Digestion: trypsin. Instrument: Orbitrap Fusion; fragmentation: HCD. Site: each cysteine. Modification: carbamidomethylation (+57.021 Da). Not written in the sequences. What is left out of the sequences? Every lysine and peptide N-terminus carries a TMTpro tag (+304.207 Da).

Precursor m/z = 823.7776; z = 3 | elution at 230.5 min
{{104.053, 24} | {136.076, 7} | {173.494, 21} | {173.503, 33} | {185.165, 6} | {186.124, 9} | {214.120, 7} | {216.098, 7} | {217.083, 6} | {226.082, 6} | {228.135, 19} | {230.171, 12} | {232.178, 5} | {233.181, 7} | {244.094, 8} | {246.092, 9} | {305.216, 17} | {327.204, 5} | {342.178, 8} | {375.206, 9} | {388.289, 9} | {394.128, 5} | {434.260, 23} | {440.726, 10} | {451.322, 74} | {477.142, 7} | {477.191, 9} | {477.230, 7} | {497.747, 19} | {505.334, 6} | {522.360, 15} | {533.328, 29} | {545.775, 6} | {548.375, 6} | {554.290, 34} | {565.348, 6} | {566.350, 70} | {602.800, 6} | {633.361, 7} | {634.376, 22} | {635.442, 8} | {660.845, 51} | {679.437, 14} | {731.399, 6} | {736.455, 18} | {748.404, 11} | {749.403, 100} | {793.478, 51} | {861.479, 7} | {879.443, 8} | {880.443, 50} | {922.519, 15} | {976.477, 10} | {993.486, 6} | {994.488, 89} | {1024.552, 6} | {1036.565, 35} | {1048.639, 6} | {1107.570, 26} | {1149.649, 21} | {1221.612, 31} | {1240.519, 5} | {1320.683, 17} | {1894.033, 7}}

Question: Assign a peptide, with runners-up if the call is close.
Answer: EVTDMNLNVINEGGIDK
Conf.: 99%
Not ruled out: none close

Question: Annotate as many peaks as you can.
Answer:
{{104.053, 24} [imm M] | {136.076, 7} [unassigned] | {173.494, 21} [unassigned] | {173.503, 33} [unassigned] | {185.165, 6} [unassigned] | {186.124, 9} [int. NV-CO] | {214.120, 7} [int. NV] | {216.098, 7} [int. NE-CO] | {217.083, 6} [int. TD] | {226.082, 6} [int. NE-H2O] | {228.135, 19} [int. NL] | {230.171, 12} [unassigned] | {232.178, 5} [unassigned] | {233.181, 7} [unassigned] | {244.094, 8} [int. NE] | {246.092, 9} [int. MN] | {305.216, 17} [tag ion] | {327.204, 5} [int. LNV] | {342.178, 8} [int. NLN] | {375.206, 9} [unassigned] | {388.289, 9} [unassigned] | {394.128, 5} [unassigned] | {434.260, 23} [b1] | {440.726, 10} [unassigned] | {451.322, 74} [y1] | {477.142, 7} [unassigned] | {477.191, 9} [unassigned] | {477.230, 7} [unassigned] | {497.747, 19} [unassigned] | {505.334, 6} [a2] | {522.360, 15} [unassigned] | {533.328, 29} [b2] | {545.775, 6} [unassigned] | {548.375, 6} [unassigned] | {554.290, 34} [unassigned] | {565.348, 6} [unassigned] | {566.350, 70} [y2] | {602.800, 6} [unassigned] | {633.361, 7} [unassigned] | {634.376, 22} [b3] | {635.442, 8} [unassigned] | {660.845, 51} [unassigned] | {679.437, 14} [y3] | {731.399, 6} [b4-H2O] | {736.455, 18} [y4] | {748.404, 11} [unassigned] | {749.403, 100} [b4] | {793.478, 51} [y5] | {861.479, 7} [unassigned] | {879.443, 8} [unassigned] | {880.443, 50} [b5] | {922.519, 15} [y6] | {976.477, 10} [b6-H2O] | {993.486, 6} [unassigned] | {994.488, 89} [b6] | {1024.552, 6} [unassigned] | {1036.565, 35} [y7] | {1048.639, 6} [unassigned] | {1107.570, 26} [b7] | {1149.649, 21} [y8] | {1221.612, 31} [b8] | {1240.519, 5} [unassigned] | {1320.683, 17} [b9] | {1894.033, 7} [unassigned]}

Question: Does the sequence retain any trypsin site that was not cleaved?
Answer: None were missed.

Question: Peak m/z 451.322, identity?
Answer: mz=451.322; ion=y1; description=the last residue (K), charge 1+

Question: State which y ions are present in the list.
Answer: y1, y2, y3, y4, y5, y6, y7 and y8.